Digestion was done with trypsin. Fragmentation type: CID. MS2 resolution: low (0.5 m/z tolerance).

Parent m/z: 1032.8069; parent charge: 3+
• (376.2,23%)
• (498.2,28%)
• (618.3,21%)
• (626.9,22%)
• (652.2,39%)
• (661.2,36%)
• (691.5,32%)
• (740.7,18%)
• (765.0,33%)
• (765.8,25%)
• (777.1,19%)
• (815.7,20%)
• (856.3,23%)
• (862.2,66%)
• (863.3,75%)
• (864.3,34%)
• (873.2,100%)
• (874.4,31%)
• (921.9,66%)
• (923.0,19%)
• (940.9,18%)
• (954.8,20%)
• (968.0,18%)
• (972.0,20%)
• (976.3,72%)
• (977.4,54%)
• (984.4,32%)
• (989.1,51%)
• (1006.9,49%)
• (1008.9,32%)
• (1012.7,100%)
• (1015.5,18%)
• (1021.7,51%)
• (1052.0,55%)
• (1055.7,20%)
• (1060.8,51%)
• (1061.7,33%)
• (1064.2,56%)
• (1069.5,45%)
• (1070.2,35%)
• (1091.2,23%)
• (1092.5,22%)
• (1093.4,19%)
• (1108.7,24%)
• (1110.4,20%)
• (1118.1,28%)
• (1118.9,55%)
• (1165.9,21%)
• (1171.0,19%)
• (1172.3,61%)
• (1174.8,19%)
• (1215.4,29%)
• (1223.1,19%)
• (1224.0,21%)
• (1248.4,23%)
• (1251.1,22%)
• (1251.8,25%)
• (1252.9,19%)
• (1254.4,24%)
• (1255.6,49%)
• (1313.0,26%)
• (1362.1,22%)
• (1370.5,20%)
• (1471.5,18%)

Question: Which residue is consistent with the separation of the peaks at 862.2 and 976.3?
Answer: The match is asparagine (N): gap 114.1, residue mass 114.0.

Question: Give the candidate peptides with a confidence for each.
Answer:
1. (tmt)-AQS(ph)YPDNHQEFTDYDNPIFEK(tmt), probability 0.99

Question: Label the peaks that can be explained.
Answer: 376.2 -> y(1), 498.2 -> b(3)-H3PO4, 626.9 -> b(9)-H3PO4²⁺, 652.2 -> y(3), 661.2 -> b(4)-H3PO4, 691.5 -> b(10)-H3PO4²⁺, 740.7 -> b(10)²⁺, 765.0 -> b(11)-H3PO4²⁺ or y(4), 856.3 -> b(5), 862.2 -> y(5), 873.2 -> b(6)-H3PO4 or b(13)-H3PO4²⁺, 921.9 -> b(13)²⁺, 976.3 -> y(6), 977.4 -> y(6) M+1, 1006.9 -> y(14)²⁺, 1060.8 -> b(15)²⁺, 1091.2 -> y(7), 1108.7 -> b(16)-H2O²⁺, 1118.1 -> b(16)²⁺, 1223.1 -> b(18)²⁺, 1251.1 -> y(18)²⁺, 1254.4 -> y(8)

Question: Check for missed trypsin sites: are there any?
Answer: No missed sites.

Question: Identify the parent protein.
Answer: Mitogen-activated protein kinase kinase kinase 2 (Map3k2, Q61083), residues 237 to 257.

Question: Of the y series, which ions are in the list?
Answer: y1, y3, y5, y6, y7, y8, y14 and y18.

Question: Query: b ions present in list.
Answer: b5, b10, b13, b15, b16 and b18.